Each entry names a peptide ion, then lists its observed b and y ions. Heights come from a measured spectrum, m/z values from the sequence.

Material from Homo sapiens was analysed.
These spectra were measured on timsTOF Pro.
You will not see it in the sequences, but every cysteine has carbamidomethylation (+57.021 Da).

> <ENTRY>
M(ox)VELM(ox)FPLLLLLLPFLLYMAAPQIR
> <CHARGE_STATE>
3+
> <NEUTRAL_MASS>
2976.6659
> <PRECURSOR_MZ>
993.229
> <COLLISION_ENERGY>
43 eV
# mass	INTENSITY	Ion
247.111	999	b2
376.154	206	b3
475.250	386	y8^2
489.238	542	b4
513.314	969	y4
584.352	276	y5
636.273	422	b5
655.389	467	y6
710.394	357	y12^2
783.342	527	b6
786.429	457	y7
949.492	311	y8
1062.576	95	y9
1106.562	321	b9
1219.646	331	b10
1332.731	251	b11
1419.782	397	y12
1445.815	120	b12
1558.899	186	b13

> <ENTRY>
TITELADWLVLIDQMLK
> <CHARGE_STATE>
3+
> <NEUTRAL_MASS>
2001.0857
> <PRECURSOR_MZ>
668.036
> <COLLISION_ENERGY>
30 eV
# mass	INTENSITY	Ion
480.283	815	y8^2
519.296	719	y4
634.323	599	y5
744.377	999	b7
747.407	512	y6
959.559	727	y8

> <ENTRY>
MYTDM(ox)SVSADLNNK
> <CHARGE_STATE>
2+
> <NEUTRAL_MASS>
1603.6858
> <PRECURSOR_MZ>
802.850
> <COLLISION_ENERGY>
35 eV
# mass	INTENSITY	Ion
295.111	788	b2
375.199	100	y3
396.159	755	b3
603.310	766	y5
658.221	377	b5
674.347	755	y6
745.253	433	b6
761.379	677	y7
860.447	999	y8
947.479	389	y9

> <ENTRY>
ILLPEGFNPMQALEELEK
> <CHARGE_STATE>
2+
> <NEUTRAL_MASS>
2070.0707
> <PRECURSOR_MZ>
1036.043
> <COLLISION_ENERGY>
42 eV
# mass	INTENSITY	Ion
227.175	999	b2
518.282	598	y4
647.325	640	y5
770.445	487	b7
831.446	265	y7

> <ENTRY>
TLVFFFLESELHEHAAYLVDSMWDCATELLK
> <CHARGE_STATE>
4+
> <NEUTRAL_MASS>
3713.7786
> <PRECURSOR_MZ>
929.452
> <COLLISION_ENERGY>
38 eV
# mass	INTENSITY	Ion
461.276	835	b4
475.237	484	y8^2
568.276	999	y9^2
834.439	570	y7
949.466	476	y8
1135.545	765	y9
1251.593	765	y21^2

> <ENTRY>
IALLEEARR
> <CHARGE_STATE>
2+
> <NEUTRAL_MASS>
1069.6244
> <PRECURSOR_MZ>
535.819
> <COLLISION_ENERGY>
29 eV
# mass	INTENSITY	Ion
298.213	862	b3
402.257	733	y3
531.300	999	y4
540.339	323	b5
660.342	560	y5
740.419	633	b7
773.426	589	y6
886.510	302	y7
896.520	345	b8
957.548	597	y8

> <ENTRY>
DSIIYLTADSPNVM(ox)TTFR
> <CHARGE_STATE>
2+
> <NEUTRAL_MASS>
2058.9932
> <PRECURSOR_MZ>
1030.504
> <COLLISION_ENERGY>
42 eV
# mass	INTENSITY	Ion
316.150	726	b3
322.187	845	y2
423.235	726	y3
429.234	524	b4
524.283	328	y4
592.298	426	b5
671.318	803	y5
705.382	999	b6
806.429	398	b7
877.467	517	b8
981.482	755	y8
992.494	105	b9
1068.514	475	y9
1079.526	391	b10
1183.541	461	y10
1254.578	63	y11
1355.626	161	y12
1468.710	398	y13

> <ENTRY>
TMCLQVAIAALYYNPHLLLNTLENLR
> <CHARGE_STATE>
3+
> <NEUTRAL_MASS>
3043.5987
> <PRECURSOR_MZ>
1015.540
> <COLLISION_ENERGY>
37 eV
# mass	INTENSITY	Ion
393.126	470	b3
506.210	418	b4
716.917	979	y12^2
733.337	464	b6
745.420	398	y6
804.374	999	b7
917.458	313	b8
988.495	170	b9
993.544	287	y16^2
1029.062	333	y17^2
1059.533	464	b10
1064.581	692	y18^2
1121.123	424	y19^2
1156.642	764	y20^2

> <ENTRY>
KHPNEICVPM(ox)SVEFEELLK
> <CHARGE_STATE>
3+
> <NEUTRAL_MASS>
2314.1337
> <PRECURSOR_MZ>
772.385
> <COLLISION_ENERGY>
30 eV
# mass	INTENSITY	Ion
477.257	305	b4
489.745	274	b8^2
606.299	694	b5
611.789	600	b10^2
655.305	471	b11^2
669.336	999	y11^2
719.383	300	b6
769.361	487	b13^2
778.435	347	y6
879.414	409	b7
907.477	419	y7
978.483	191	b8
1006.546	357	y8
1028.479	745	b17^2
1075.535	523	b9
1093.578	202	y9
1337.666	212	y11

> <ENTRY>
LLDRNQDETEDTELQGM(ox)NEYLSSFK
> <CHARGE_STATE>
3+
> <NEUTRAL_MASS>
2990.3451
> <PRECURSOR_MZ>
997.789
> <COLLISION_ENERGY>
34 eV
# mass	INTENSITY	Ion
294.181	567	y2
381.213	999	y3
468.245	551	y4
581.329	623	y5
660.300	767	y11^2
715.823	815	b12^2
740.405	256	b6
744.393	719	y6
836.887	607	b14^2
900.916	711	b15^2
929.427	671	b16^2
987.478	551	y8
1004.446	639	y17^2
1059.966	695	b18^2
1191.535	416	y10
1319.594	144	y11

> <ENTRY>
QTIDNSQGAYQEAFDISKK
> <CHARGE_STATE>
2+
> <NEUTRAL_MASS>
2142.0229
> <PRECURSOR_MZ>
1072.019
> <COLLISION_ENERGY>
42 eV
# mass	INTENSITY	Ion
362.240	777	y3
590.351	512	y5
737.419	384	y6
787.358	999	b7
808.456	845	y7
1228.621	683	y10
1571.770	179	y14

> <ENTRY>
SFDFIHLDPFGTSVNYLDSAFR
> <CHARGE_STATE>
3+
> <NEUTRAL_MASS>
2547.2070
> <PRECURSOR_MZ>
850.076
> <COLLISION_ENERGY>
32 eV
# mass	INTENSITY	Ion
322.187	666	y2
350.135	853	b3
480.257	645	y4
493.241	618	y8^2
586.291	805	y10^2
595.283	652	y5
610.287	666	b5
610.293	437	b10^2
636.815	583	y11^2
665.325	999	y12^2
689.327	708	b12^2
708.367	472	y6
782.378	909	b14^2
839.399	909	b15^2
871.431	368	y7
920.931	597	b16^2
969.971	513	y17^2
975.457	319	b8
977.473	534	b17^2
985.474	700	y8
1084.542	416	y9
1171.574	409	y10
1219.578	444	b10
1272.622	166	y11
1329.643	333	y12

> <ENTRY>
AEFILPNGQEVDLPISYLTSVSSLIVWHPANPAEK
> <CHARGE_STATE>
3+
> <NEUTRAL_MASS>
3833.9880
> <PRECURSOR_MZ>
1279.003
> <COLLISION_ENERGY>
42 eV
# mass	INTENSITY	Ion
461.239	362	b4
574.324	999	b5
726.378	493	y7
1148.585	425	y10
1198.610	293	b11
1261.669	162	y11
1461.785	337	y13

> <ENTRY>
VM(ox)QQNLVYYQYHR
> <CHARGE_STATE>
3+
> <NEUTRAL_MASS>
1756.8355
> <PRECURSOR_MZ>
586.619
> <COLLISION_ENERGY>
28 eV
# mass	INTENSITY	Ion
247.111	249	b2
302.154	339	y4^2
312.178	271	y2
375.170	287	b3
383.685	34	y5^2
465.217	486	y6^2
475.241	320	y3
503.228	264	b4
514.751	501	y7^2
571.293	268	y8^2
603.300	441	y4
617.271	381	b5
692.344	332	y10^2
730.355	313	b6
756.373	422	y11^2
766.363	999	y5
829.424	226	b7
829.891	324	y12^2
929.426	686	y6
992.487	79	b8
1028.495	260	y7
1141.579	207	y8
1155.550	336	b9